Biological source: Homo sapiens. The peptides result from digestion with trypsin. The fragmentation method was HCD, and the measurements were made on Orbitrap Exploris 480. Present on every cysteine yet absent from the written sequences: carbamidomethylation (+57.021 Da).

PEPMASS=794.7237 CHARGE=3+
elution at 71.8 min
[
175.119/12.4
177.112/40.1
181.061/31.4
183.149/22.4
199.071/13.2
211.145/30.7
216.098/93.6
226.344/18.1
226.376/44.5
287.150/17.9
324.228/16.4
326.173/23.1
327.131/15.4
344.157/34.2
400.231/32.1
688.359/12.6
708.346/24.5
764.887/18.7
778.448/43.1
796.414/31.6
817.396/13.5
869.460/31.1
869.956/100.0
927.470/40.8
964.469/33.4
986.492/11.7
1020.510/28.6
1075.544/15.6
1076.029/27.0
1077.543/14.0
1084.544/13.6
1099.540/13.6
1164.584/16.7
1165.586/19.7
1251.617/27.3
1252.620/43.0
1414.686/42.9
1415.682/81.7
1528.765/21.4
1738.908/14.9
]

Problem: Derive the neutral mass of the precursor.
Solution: Multiplying (m/z − 1.00728) by 3 gives a neutral mass of 2381.149 Da.

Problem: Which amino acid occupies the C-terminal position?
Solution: Arginine [R].

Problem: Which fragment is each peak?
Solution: y_1 at 175.119, b_2-NH3 at 199.071, b_2 at 216.098, internal PLI at 324.228, internal DPL at 326.173, b_3-NH3 at 327.131, b_3 at 344.157, y_3 at 400.231, y_5 at 688.359, y_6 at 817.396, y_14++ at 869.460, y_7 at 964.469, y_8 at 1077.543, y_9 at 1164.584, y_9 isotope at 1165.586, y_10 at 1251.617, y_11 at 1414.686

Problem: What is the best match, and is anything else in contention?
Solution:
- SQQWDPLIYSSIFECKPQR, probability 99%

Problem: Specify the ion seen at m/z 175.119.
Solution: The peak at m/z 175.119 is y_1: the last residue (R), charge 1+.

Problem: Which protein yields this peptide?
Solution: TBC1 domain family member 1 (TBC1D1, Q86TI0), residues 82 to 100.

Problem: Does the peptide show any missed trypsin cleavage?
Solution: Missed cleavages: none.

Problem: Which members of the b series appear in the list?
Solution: b2 and b3.